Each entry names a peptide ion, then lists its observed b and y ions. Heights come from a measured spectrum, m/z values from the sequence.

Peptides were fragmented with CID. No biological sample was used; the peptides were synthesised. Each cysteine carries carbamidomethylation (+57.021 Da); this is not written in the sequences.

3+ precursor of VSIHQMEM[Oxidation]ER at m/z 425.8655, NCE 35
175.1190 = 1 = y1
187.1077 = 6 = b2
219.1290 = 6 = b4^2
283.1583 = 1 = b5^2
304.1616 = 1 = y2
413.1998 = 3 = b7^2
420.1729 = 2 = y6^2
451.1969 = 4 = y3
486.7175 = 1 = b8^2
488.7024 = 6 = y7^2
545.2444 = 43 = y8^2
565.3093 = 3 = b5
580.2396 = 11 = y4
588.7604 = 100 = y9^2
711.2800 = 2 = y5
839.3386 = 2 = y6

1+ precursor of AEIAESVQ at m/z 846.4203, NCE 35
314.1711 = 9 = b3
333.1768 = 3 = y3
385.2082 = 3 = b4
462.2195 = 6 = y4
514.2507 = 23 = b5
533.2566 = 16 = y5
601.2828 = 34 = b6
646.3406 = 19 = y6
700.3512 = 100 = b7
775.3832 = 11 = y7

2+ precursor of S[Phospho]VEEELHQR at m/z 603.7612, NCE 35
175.1190 = 5 = y1
267.0740 = 9 = b2
303.1775 = 72 = y2
341.6852 = 3 = y5^2
396.1166 = 17 = b3
406.2065 = 18 = y6^2
440.2365 = 94 = y3
452.6761 = 8 = b7^2
470.7278 = 100 = y7^2
516.7053 = 2 = b8^2
520.2620 = 96 = y8^2
525.1592 = 48 = b4
553.3205 = 51 = y4
654.2018 = 11 = b5
682.3631 = 60 = y5
767.2859 = 3 = b6
811.4057 = 83 = y6
904.3448 = 31 = b7
940.4483 = 16 = y7
1032.4034 = 11 = b8

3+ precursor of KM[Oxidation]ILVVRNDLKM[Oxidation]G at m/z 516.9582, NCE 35
223.0747 = 24 = y2
351.1697 = 7 = y3
389.2217 = 3 = b3
464.2537 = 45 = y4
474.7502 = 31 = y8^2
485.7970 = 21 = b8^2
502.3058 = 10 = b4
543.3104 = 41 = b9^2
580.8264 = 17 = y10^2
599.8525 = 28 = b10^2
601.3742 = 7 = b5
637.3685 = 24 = y11^2
663.9000 = 76 = b11^2
693.3236 = 7 = y6
700.4426 = 3 = b6
710.8862 = 100 = y12^2
1198.6976 = 7 = b10

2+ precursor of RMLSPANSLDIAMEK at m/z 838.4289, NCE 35
276.1554 = 4 = y2
401.2329 = 3 = b3
407.1959 = 15 = y3
429.2185 = 3 = b8^2
453.7337 = 3 = y8^2
478.2330 = 16 = y4
485.7606 = 2 = b9^2
488.2650 = 12 = b4
543.2740 = 9 = b10^2
585.3177 = 3 = b5
591.3171 = 48 = y5
594.8001 = 7 = y11^2
599.8161 = 9 = b11^2
635.3347 = 11 = b12^2
638.3161 = 1 = y12^2
656.3549 = 5 = b6
694.8582 = 5 = y13^2
700.8549 = 4 = b13^2
706.3440 = 9 = y6
760.3784 = 2 = y14^2
765.3762 = 5 = b14^2
770.3978 = 12 = b7
819.4280 = 13 = y7
857.4298 = 4 = b8
906.4601 = 4 = y8
970.5139 = 18 = b9
1020.5031 = 2 = y9
1085.5408 = 100 = b10
1091.5402 = 1 = y10
1188.5929 = 9 = y11
1198.6249 = 32 = b11
1269.6620 = 35 = b12
1275.6249 = 3 = y12
1388.7090 = 2 = y13
1400.7025 = 26 = b13
1519.7495 = 3 = y14
1529.7451 = 31 = b14

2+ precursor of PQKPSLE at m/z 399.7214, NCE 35
148.0604 = 26 = y1
226.1186 = 59 = b2
261.1445 = 15 = y2
269.6528 = 6 = b5^2
287.1658 = 9 = y5^2
326.1949 = 63 = b6^2
348.1765 = 4 = y3
351.1951 = 7 = y6^2
354.2136 = 26 = b3
445.2293 = 35 = y4
451.2664 = 13 = b4
538.2984 = 9 = b5
573.3243 = 100 = y5
651.3824 = 33 = b6
701.3828 = 37 = y6

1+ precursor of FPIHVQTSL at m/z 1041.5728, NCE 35
358.2125 = 2 = b3
448.2402 = 8 = y4
495.2714 = 24 = b4
547.3086 = 2 = y5
594.3398 = 77 = b5
684.3675 = 100 = y6
722.3984 = 56 = b6
797.4516 = 19 = y7
823.4461 = 48 = b7
894.5043 = 8 = y8
910.4781 = 78 = b8

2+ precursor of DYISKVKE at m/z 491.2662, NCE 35
148.0604 = 20 = y1
252.1630 = 10 = y4^2
276.1554 = 19 = y2
279.0975 = 75 = b2
304.1579 = 5 = b5^2
352.2211 = 20 = y6^2
353.6921 = 3 = b6^2
375.2238 = 10 = y3
392.1816 = 19 = b3
417.7396 = 39 = b7^2
433.7527 = 68 = y7^2
479.2137 = 34 = b4
503.3188 = 12 = y4
590.3508 = 100 = y5
607.3086 = 14 = b5
703.4349 = 85 = y6
706.3770 = 32 = b6
834.4720 = 34 = b7

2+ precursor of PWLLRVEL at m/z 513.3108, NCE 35
261.1445 = 3 = y2
284.1393 = 54 = b2
333.7079 = 3 = b5^2
360.2129 = 1 = y3
383.2421 = 9 = b6^2
397.2234 = 20 = b3
447.7634 = 80 = b7^2
464.7844 = 2 = y7^2
629.3981 = 38 = y5
666.4086 = 5 = b5
742.4822 = 100 = y6
765.4770 = 6 = b6
894.5196 = 9 = b7
928.5615 = 15 = y7

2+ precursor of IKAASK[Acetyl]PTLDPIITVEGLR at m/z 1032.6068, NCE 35
345.2245 = 2 = y3
471.2926 = 1 = b5
474.2671 = 3 = y4
499.3057 = 1 = y9^2
556.8192 = 2 = y10^2
573.3355 = 2 = y5
613.3611 = 2 = y11^2
641.3981 = 30 = b6
674.3832 = 9 = y6
712.4114 = 1 = y13^2
738.4509 = 1 = b7
787.4672 = 5 = y7
797.4642 = 3 = y14^2
839.4985 = 2 = b8
840.9802 = 1 = y15^2
876.4987 = 1 = y16^2
900.5513 = 1 = y8
912.0173 = 3 = y17^2
952.5826 = 9 = b9
976.0648 = 3 = y18^2
997.6041 = 69 = y9
1067.6095 = 31 = b10
1112.6310 = 16 = y10
1225.7151 = 3 = y11
1277.7463 = 1 = b12
1326.7627 = 3 = y12
1390.8304 = 5 = b13
1423.8156 = 100 = y13
1590.9465 = 2 = b15
1593.9210 = 5 = y14
1680.9530 = 6 = y15
1719.9891 = 2 = b16
1751.9902 = 3 = y16
1823.0273 = 2 = y17

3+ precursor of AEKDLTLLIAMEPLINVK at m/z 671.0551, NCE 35
246.1812 = 3 = y2
329.1819 = 3 = b3
342.2262 = 8 = y6^2
360.2242 = 23 = y3
386.2160 = 1 = b7^2
406.7475 = 3 = y7^2
442.7580 = 7 = b8^2
444.2089 = 2 = b4
472.2677 = 6 = y8^2
473.3082 = 8 = y4
499.3000 = 28 = b9^2
507.7863 = 8 = y9^2
534.8186 = 52 = b10^2
557.2930 = 5 = b5
564.3283 = 13 = y10^2
586.3923 = 7 = y5
600.3389 = 29 = b11^2
620.8703 = 4 = y11^2
658.3406 = 5 = b6
664.8602 = 6 = b12^2
683.4450 = 100 = y6
713.3865 = 5 = b13^2
727.9362 = 2 = y13^2
769.9286 = 8 = b14^2
771.4247 = 7 = b7
784.4782 = 5 = y14^2
812.4876 = 46 = y7
826.4706 = 31 = b15^2
841.9917 = 2 = y15^2
883.4921 = 16 = b16^2
884.5088 = 26 = b8
933.0262 = 24 = b17^2
943.5281 = 42 = y8
997.5928 = 15 = b9
1014.5652 = 17 = y9
1068.6299 = 13 = b10
1127.6493 = 5 = y10
1199.6704 = 4 = b11
1328.7130 = 4 = b12

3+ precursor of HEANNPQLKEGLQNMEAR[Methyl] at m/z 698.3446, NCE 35
260.1717 = 6 = y2
267.1088 = 6 = b2
332.1459 = 1 = b6^2
381.6818 = 2 = y6^2
389.2143 = 2 = y3
396.1752 = 2 = b7^2
438.2238 = 1 = y7^2
452.1888 = 3 = b4
452.7172 = 2 = b8^2
466.7346 = 3 = y8^2
516.7647 = 3 = b9^2
520.2548 = 4 = y4
531.2559 = 2 = y9^2
566.2318 = 14 = b5
581.2860 = 5 = b10^2
595.3033 = 7 = y10^2
609.7968 = 4 = b11^2
634.2977 = 14 = y5
651.8453 = 9 = y11^2
663.2845 = 7 = b6
666.3387 = 43 = b12^2
730.3680 = 4 = b13^2
762.3563 = 11 = y6
764.4011 = 11 = y13^2
787.3895 = 2 = b14^2
791.3431 = 7 = b7
821.4225 = 5 = y14^2
875.4404 = 49 = y7
878.4440 = 7 = y15^2
904.4272 = 100 = b8
913.9625 = 32 = y16^2
917.4310 = 13 = b16^2
932.4619 = 21 = y8
952.9496 = 2 = b17^2
978.4838 = 27 = y17^2
1032.5221 = 2 = b9
1061.5044 = 15 = y9
1189.5994 = 3 = y10
1302.6835 = 2 = y11